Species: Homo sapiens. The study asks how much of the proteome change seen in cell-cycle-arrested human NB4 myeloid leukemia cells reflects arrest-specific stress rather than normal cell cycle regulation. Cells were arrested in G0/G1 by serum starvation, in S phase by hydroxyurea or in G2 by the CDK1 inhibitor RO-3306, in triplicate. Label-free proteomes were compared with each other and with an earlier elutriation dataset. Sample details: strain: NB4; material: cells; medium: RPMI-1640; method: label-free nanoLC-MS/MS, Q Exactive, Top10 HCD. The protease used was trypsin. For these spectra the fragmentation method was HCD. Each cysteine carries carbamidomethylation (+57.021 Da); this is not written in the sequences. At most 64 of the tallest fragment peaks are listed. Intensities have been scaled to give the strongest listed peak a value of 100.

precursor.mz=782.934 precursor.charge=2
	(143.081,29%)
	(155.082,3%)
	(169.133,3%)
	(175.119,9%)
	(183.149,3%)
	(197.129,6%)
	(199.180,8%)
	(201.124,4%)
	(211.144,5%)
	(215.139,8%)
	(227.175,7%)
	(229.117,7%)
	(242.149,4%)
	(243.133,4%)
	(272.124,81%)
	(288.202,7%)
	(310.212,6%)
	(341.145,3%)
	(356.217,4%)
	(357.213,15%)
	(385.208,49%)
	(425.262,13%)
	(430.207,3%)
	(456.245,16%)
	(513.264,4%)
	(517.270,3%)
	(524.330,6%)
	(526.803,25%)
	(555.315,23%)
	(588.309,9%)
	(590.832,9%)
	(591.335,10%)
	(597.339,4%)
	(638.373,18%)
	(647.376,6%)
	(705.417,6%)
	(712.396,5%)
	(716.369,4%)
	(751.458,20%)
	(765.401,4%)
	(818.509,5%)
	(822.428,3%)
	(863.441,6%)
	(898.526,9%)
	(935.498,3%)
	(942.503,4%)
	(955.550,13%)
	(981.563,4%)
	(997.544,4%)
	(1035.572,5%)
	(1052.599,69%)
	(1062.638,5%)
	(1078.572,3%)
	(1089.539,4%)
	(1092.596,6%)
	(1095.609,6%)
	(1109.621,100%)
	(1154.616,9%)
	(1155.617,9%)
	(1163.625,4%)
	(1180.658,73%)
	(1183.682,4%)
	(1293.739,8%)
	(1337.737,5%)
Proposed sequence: (carb)-VEIAGPGFINVHLR (prob. 0.99)
Chemical formula: C71H113N21O19
Share of listed intensity explained: 79%
Bond coverage: 13 of 13
Taxon: Homo sapiens
Neutral mass: 1563.853 Da
Peak assignments: 143.081 b1; 155.082 int. GP; 175.119 y1; 215.139 int. EI-CO; 242.149 int. IAG; 243.133 int. EI; 272.124 b2; 288.202 y2; 357.213 a3; 385.208 b3; 425.262 y3; 456.245 b4; 513.264 b5; 524.330 y4; 526.803 y9++; 555.315 y10++; 590.832 y11++; 591.335 y11++ isotope; 638.373 y5; 647.376 y12++; 751.458 y6; 898.526 y7; 955.550 y8; 1035.572 y9-NH3; 1052.599 y9; 1092.596 y10-NH3; 1109.621 y10; 1163.625 y11-NH3; 1180.658 y11; 1293.739 y12